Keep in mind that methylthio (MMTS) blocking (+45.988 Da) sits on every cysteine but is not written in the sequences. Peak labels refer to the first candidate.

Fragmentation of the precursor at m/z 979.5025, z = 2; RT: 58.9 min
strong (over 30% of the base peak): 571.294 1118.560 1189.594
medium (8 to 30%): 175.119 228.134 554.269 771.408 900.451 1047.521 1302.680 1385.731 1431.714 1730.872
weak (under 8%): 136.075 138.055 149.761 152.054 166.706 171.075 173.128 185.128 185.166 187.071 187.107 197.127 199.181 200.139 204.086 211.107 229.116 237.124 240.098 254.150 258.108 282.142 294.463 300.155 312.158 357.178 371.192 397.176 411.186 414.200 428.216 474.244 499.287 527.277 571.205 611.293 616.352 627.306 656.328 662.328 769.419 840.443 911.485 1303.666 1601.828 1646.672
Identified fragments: 175.119 is y1, 474.244 is y4, 571.294 is y5, 771.408 is y7, 900.451 is y8, 1047.521 is y9, 1118.560 is y10, 1189.594 is y11, 1302.680 is y12, 1431.714 is y13, 1601.828 is y15, 1730.872 is y16, 228.134 is b2, 357.178 is b3, 414.200 is b4, 527.277 is b5, 656.328 is b6, 769.419 is b7, 840.443 is b8, 911.485 is b9, 554.269 is y5-NH3, 211.107 is b2-NH3, 397.176 is b4-NH3, 200.139 is a2, 499.287 is a5, 185.128 is LA internal, 187.071 is EG internal, 240.098 is QE-H2O internal, 258.108 is QE internal, 282.142 is EGI-H2O internal, 300.155 is EGI internal, 428.216 is QEGI internal
Rank 1: VQEGIELAAFESIPGNQR
Estimated probability: 0.99
Chemical formula: C85H136N24O29
Calculated mass: 1956.9905 Da
Intensity explained: 80%
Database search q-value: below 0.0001
Source protein: Uncharacterized protein LOC103513825 isoform X1 (LOC103513825, A0A1S3D966)
Organism: Diaphorina citri
Precursor neutral mass: 1956.990 Da
Stretches of unproven order: V1-Q2, S12-I13, G15-Q17

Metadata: This one is from Diaphorina citri. The study compares protein profiles of blue and non-blue (gray and yellow) color morphs of the Asian citrus psyllid, which differ in flight capacity and in how efficiently they transmit the Huanglongbing-associated bacterium. It also asks how infection with that bacterium changes the abundance of immunity-related proteins in each morph. The enzyme used for digestion was trypsin. What were the spectra measured on? Q Exactive.